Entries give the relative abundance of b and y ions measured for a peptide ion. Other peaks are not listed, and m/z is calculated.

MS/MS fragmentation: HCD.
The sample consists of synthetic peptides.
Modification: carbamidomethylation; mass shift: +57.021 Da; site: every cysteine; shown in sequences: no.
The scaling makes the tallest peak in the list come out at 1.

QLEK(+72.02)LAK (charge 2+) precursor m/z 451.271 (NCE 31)
147.113;0.393 "y1"
218.150;0.278 "y2"
242.150;0.027 "b2"
331.234;0.261 "y3"
371.193;0.142 "b3"
531.350;1.000 "y4"
571.309;0.078 "b4"
660.393;0.002 "y5"
684.393;0.039 "b5"
755.430;0.027 "b6"

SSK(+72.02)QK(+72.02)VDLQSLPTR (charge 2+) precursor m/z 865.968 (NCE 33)
175.071;0.015 "b2"
175.119;0.206 "y1"
276.167;0.036 "y2"
373.219;0.969 "y3"
375.187;0.259 "b3"
486.303;0.187 "y4"
503.246;0.145 "b4"
573.336;0.338 "y5"
701.394;0.288 "y6"
703.362;0.184 "b5"
778.936;0.011 "y12++"
802.430;0.053 "b6"
814.478;0.487 "y7"
917.457;0.026 "b7"
929.505;1.000 "y8"
1028.573;0.845 "y9"
1158.600;0.007 "b9"
1228.690;0.746 "y10"
1245.632;0.007 "b10"
1356.748;0.355 "y11"
1556.864;0.016 "y12"

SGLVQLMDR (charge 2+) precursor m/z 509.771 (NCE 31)
145.061;0.079 "b2"
175.119;0.580 "y1"
258.145;1.000 "b3"
290.146;0.075 "y2"
331.668;0.046 "y5++"
357.213;0.112 "b4"
421.186;0.247 "y3"
485.272;0.024 "b5"
534.270;0.365 "y4"
598.356;0.033 "b6"
662.329;0.853 "y5"
761.397;0.488 "y6"
874.482;0.053 "y7"
931.503;0.009 "y8"

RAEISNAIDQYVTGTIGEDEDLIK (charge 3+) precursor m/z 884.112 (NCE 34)
147.113;0.281 "y1"
187.144;0.078 "y3++"
260.197;0.189 "y2"
371.696;0.233 "b7++"
373.281;0.130 "y3"
428.238;0.159 "b8++"
470.272;0.116 "b4"
485.751;0.060 "b9++"
488.308;0.154 "y4"
549.781;0.082 "b10++"
557.304;0.088 "b5"
617.350;0.171 "y5"
631.312;0.223 "b11++"
671.347;0.250 "b6"
731.370;0.051 "b13++"
732.377;0.249 "y6"
742.384;0.968 "b7"
855.468;0.608 "b8"
861.420;0.158 "y7"
918.441;0.872 "y8"
970.495;0.736 "b9"
1031.526;0.205 "y9"
1098.554;1.000 "b10"
1132.573;0.176 "y10"
1189.595;0.340 "y11"
1261.617;0.466 "b11"
1290.642;0.397 "y12"
1360.686;0.208 "b12"
1389.711;0.159 "y13"
1552.774;0.082 "y14"

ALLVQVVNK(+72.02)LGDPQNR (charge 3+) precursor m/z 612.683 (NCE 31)
145.085;0.014 "y2++"
185.128;0.306 "b2"
257.640;0.128 "y4++"
289.162;0.044 "y2"
298.213;0.293 "b3"
397.281;0.125 "b4"
400.206;0.103 "y7++"
417.220;0.040 "y3"
500.265;0.020 "y8++"
514.273;1.000 "y4"
519.321;0.030 "b9++"
525.340;0.019 "b5"
557.286;0.029 "y9++"
624.408;0.070 "b6"
629.300;0.035 "y5"
686.322;0.462 "y6"
720.384;0.009 "y12++"
799.406;0.274 "y7"
837.519;0.009 "b8"
1037.635;0.008 "b9"
1113.565;0.029 "y9"
1212.633;0.035 "y10"
1311.702;0.013 "y11"

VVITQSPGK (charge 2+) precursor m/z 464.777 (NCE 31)
147.113;0.045 "y1"
199.144;0.618 "b2"
204.134;0.030 "y2"
301.187;0.404 "y3"
312.228;0.029 "b3"
365.708;0.029 "y7++"
388.219;0.184 "y4"
413.276;0.005 "b4"
415.243;0.003 "y8++"
516.278;0.130 "y5"
541.334;0.004 "b5"
617.325;0.384 "y6"
628.366;0.012 "b6"
730.409;1.000 "y7"
782.441;0.004 "b8"
829.478;0.097 "y8"

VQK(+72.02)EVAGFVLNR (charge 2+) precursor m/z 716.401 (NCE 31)
175.119;0.299 "y1"
228.134;0.590 "b2"
289.162;0.131 "y2"
353.206;0.006 "y6++"
402.246;0.353 "y3"
428.250;0.555 "b3"
501.314;0.202 "y4"
557.293;0.253 "b4"
602.838;0.073 "y10++"
648.383;0.086 "y5"
656.361;0.069 "b5"
666.867;0.008 "y11++"
705.404;0.775 "y6"
727.398;0.035 "b6"
776.441;1.000 "y7"
784.420;0.021 "b7"
875.510;0.641 "y8"
1004.552;0.637 "y9"
1204.668;0.949 "y10"

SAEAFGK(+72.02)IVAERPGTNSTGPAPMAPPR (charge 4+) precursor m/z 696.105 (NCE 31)
159.076;0.500 "b2"
175.119;0.502 "y1"
272.172;0.344 "y2"
286.155;0.007 "y5++"
288.119;0.206 "b3"
334.681;0.564 "y6++"
359.156;0.367 "b4"
369.224;0.313 "y3"
440.262;0.187 "y4"
447.237;0.075 "y9++"
488.261;0.079 "b9++"
497.761;0.024 "y10++"
506.225;0.202 "b5"
536.275;0.033 "y16+++"
571.302;0.175 "y5"
588.301;0.080 "b11++"
598.298;0.124 "y12++"
649.325;0.023 "b19+++"
666.351;0.077 "b12++"
668.355;1.000 "y6"
725.859;0.056 "y15++"
739.392;0.146 "y7"
740.392;0.071 "y21+++"
759.399;0.075 "y22+++"
763.362;0.160 "b7"
803.910;0.051 "y16++"
808.422;0.021 "y23+++"
836.445;0.205 "y8"
837.416;0.030 "b25+++"
850.934;0.051 "b16++"
868.431;0.152 "y17++"
876.446;0.043 "b8"
893.466;0.065 "y9"
953.484;0.183 "y19++"
1010.026;0.031 "y20++"
1081.546;0.025 "y11"
1110.084;0.037 "y21++"
1175.594;0.049 "b11"
1331.695;0.007 "b12"
1450.711;0.016 "y15"

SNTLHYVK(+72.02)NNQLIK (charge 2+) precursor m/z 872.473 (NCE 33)
147.113;0.612 "y1"
202.082;0.392 "b2"
260.197;0.474 "y2"
303.130;0.711 "b3"
373.281;0.278 "y3"
416.214;0.139 "b4"
553.273;0.754 "b5"
615.382;0.150 "y5"
622.307;0.274 "b10++"
664.870;0.628 "y10++"
686.336;0.429 "b11++"
716.336;0.664 "b6"
721.412;0.157 "y11++"
729.425;0.143 "y6"
815.405;0.679 "b7"
929.541;0.527 "y7"
1015.521;0.427 "b8"
1028.610;0.616 "y8"
1191.673;1.000 "y9"
1243.607;0.287 "b10"
1328.732;0.599 "y10"
1371.665;0.427 "b11"
1484.749;0.157 "b12"

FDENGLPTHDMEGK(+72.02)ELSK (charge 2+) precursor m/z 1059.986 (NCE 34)
147.113;0.568 "y1"
234.145;1.000 "y2"
263.103;0.511 "b2"
563.210;0.414 "b5"